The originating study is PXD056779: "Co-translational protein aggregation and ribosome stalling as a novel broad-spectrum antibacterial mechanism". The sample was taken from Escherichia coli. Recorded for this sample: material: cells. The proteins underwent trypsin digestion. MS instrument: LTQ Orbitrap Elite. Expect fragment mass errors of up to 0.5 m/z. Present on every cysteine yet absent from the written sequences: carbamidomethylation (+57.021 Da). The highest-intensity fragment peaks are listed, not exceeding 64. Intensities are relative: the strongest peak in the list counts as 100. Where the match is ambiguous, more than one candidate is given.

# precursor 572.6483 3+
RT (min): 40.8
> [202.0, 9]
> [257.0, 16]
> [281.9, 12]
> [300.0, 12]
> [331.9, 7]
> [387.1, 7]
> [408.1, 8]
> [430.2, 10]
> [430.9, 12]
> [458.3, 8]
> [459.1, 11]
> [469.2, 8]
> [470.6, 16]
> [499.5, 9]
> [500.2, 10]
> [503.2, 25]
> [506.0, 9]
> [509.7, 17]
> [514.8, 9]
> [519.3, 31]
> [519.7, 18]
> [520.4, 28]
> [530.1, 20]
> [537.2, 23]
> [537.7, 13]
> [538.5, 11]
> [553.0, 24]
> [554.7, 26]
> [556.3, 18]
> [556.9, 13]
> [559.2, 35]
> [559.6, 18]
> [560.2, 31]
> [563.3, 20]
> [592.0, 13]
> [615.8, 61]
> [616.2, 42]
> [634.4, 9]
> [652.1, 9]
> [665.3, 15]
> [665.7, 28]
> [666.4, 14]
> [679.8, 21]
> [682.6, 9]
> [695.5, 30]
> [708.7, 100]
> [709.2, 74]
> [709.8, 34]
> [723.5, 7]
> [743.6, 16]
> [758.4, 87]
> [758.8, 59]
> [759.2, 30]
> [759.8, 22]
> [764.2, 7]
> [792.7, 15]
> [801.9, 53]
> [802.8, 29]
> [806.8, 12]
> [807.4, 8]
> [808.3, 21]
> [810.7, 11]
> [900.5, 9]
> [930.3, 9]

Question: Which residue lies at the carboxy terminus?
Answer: R, that is, arginine.

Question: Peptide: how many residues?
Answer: 15 amino acid residues.

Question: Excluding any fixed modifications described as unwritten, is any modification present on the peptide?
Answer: No.

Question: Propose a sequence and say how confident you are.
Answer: LSVSVLVEEDGKRER
Conf.: 0.99

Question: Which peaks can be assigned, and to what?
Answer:
387.1,b4
469.2,b5-NH3
509.7,y8^2
559.2,y9^2
615.8,y10^2
665.7,y11^2
708.7,y12^2
758.4,y13^2
801.9,y14^2

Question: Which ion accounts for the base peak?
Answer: It is y12^2 at m/z 708.7: the last 12 residues (SVLVEEDGKRER), charge 2+.

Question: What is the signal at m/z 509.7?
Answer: m/z 509.7 is y8^2: the last 8 residues (EEDGKRER), charge 2+.

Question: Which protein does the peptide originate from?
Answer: Metalloprotease TldD (tldD, P0AGG8), residues 185 to 199.

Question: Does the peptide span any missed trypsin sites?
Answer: Total missed: 2 (after K12 and R13).